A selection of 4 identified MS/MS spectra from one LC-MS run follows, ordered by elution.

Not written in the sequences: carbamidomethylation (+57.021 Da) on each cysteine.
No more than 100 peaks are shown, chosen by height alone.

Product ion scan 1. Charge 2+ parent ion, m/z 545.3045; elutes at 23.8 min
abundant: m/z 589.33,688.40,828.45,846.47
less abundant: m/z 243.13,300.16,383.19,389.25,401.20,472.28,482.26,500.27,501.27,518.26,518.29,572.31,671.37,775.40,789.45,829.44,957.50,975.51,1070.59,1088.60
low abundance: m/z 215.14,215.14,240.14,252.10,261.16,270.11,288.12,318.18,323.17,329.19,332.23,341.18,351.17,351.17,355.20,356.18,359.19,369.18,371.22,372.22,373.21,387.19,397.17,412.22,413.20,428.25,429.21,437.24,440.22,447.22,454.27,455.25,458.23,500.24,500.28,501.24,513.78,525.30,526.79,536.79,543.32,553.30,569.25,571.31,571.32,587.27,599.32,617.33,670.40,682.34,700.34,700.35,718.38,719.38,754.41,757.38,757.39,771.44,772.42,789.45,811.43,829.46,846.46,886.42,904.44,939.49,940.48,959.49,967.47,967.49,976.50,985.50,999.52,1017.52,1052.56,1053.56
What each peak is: 332.23 is y3 +GKK; 589.33 is y5 +EQ; 718.38 is y6 +E; 846.47 is y7 +K; 975.51 is y8 +E; 243.13 is b2 +LE; 500.27 is b4 +KE; 757.38 is b6 +EQ; 571.32 is y5-H2O; 572.31 is y5-NH3; 957.50 is y8-H2O; 482.26 is b4-H2O; 215.14 is a2; 472.28 is a4; 1088.60 is prec; 369.18 is internal EKE-H2O; 387.19 is internal EKE; 501.27 is b4 M+1; 719.38 is y6 M+1
Best hit: LEKEEQGKK picked at isotope +1 - 98%
Modified residues: none
Explained intensity: 48%
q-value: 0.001

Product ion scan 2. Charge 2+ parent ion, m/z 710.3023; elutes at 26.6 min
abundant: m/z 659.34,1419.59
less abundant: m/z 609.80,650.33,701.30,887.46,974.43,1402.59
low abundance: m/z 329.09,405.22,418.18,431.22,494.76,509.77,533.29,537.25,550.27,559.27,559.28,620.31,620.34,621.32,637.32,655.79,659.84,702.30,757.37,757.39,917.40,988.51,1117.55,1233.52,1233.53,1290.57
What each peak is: 405.22 is y3 +MVR; 533.29 is y4 +Q; 620.31 is y5 +S; 757.39 is y6 +H; 917.40 is y7 +C; 974.43 is y8 +G; 537.25 is y9(2+) +V; 1233.53 is y10 +C; 1290.57 is y11 +G; 329.09 is b3-H2O; 701.30 is prec-H2O(2+); 1419.59 is prec
Best hit: EGCVGCHSQMVR - 90%
Modified residues: only the fixed ones
Precursor error: +3.3 ppm
Explained intensity: 57%
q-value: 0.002

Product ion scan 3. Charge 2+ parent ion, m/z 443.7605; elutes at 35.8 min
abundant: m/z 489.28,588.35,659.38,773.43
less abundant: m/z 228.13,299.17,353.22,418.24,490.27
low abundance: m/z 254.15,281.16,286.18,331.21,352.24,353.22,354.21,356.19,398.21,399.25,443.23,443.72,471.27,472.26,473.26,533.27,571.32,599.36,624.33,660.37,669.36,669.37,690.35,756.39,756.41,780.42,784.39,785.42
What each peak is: 331.21 is y3 +VGR; 418.24 is y4 +S; 489.28 is y5 +A; 588.35 is y6 +V; 659.38 is y7 +A; 773.43 is y8 +N; 228.13 is b2 +IN; 299.17 is b3 +A; 471.27 is y5-H2O; 571.32 is y6-NH3; 756.41 is y8-NH3; 281.16 is b3-H2O; 356.19 is internal NAVA
Best hit: INAVASVGR - 99%
Modified residues: none
Precursor error: +3.6 ppm
Explained intensity: 86%
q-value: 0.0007

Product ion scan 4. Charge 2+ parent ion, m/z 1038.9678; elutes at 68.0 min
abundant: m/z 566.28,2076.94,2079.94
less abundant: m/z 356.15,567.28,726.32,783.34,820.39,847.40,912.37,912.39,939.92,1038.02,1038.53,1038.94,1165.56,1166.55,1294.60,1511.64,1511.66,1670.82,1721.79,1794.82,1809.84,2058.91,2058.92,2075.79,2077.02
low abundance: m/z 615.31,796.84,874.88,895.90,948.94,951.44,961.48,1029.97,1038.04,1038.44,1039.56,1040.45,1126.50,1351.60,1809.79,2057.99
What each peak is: 356.15 is y3 +SSY; 566.28 is y5 +PI; 726.32 is y6 +C; 783.34 is y7 +G; 912.37 is y8 +E; 1126.50 is y10 +TI; 820.39 is b7; 951.44 is b8 +M; 1165.56 is b10 +TI; 1294.60 is b11 +E; 1351.60 is b12 +G; 1511.64 is b13 +C; 1721.79 is b15 +PI; 895.90 is b16-H2O(2+); 939.92 is b17-NH3(2+); 1029.97 is prec-H2O(2+); 2076.94 is prec
Best hit: KIDENGYMTIEGCPISSY - 90%
Modified residues: only the fixed ones
Precursor error: +1.5 ppm
Explained intensity: 55%
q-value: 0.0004

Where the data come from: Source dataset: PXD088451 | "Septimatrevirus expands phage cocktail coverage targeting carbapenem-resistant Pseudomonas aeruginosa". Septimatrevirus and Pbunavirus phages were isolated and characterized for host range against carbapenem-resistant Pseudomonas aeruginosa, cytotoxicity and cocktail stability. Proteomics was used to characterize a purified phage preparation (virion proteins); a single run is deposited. Enzyme: trypsin. Recorded on timsTOF HT.